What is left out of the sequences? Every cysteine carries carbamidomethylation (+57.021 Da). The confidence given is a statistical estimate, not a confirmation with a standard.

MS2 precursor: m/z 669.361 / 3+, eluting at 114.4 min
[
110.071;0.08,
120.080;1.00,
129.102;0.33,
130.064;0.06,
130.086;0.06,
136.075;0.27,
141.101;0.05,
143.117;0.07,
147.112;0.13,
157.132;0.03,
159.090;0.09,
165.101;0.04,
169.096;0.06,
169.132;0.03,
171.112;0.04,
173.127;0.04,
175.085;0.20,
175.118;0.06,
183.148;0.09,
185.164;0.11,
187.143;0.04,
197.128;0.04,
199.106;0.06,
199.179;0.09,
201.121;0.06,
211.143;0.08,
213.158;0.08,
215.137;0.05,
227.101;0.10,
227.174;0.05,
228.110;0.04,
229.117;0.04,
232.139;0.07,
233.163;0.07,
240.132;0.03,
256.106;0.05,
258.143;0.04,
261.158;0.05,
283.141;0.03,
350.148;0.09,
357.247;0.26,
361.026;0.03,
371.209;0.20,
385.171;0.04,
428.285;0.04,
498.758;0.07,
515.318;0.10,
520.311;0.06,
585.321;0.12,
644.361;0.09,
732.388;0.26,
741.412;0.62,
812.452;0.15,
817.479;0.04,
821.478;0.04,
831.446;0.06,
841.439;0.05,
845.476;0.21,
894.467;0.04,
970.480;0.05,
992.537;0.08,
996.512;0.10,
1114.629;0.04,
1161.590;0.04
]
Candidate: KEDLVFIFW[+15.9949]APESAPLK - 0.90
Modifications: oxidation on W9
Molecular formula: C97H144N20O26
Calculated monoisotopic mass: 2005.0561 Da
Intensity explained: 74%
Backbone bonds with an ion: 12 of 16
Stretches of unproven order: K1-E2, D3-V5, P15-L16
Fragment annotation: 147.112 is y1 +K; 357.247 is y3 +PL; 428.285 is y4 +A; 515.318 is y5 +S; 644.361 is y6 +E; 741.412 is y7 +P; 371.209 is y7^2; 812.452 is y8 +A; 1161.590 is y10 +FW[+15.9949]; 258.143 is b2 +KE; 585.321 is b5 +DLV; 732.388 is b6 +F; 845.476 is b7 +I; 992.537 is b8 +F; 129.102 is y1-18; 130.086 is y1-17; 996.512 is y9-18; 498.758 is y9-18^2; 240.132 is b2-18; 817.479 is a7; 141.101 is int(AP-28); 169.096 is int(AP); 183.148 is int(PL-28); 185.164 is int(LV-28); 199.106 is int(PE-28); 201.121 is int(DL-28); 211.143 is int(PL); 213.158 is int(LV); 227.101 is int(PE); 229.117 is int(DL); 233.163 is int(FI-28); 261.158 is int(FI); 350.148 is int(FW[+15.9949]); 385.171 is int(APES); 120.080 is Imm-F; 159.090 is Imm-W

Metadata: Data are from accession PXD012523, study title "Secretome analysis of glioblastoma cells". Material from Homo sapiens was analysed. The sample: strain: LN308 glioblastoma cell line; material: conditioned medium (secretome); medium: serum-free DMEM; extract: ethanol-precipitated proteins, tryptic digest. The digest was prepared with trypsin. Data were collected with HCD fragmentation on Q Exactive.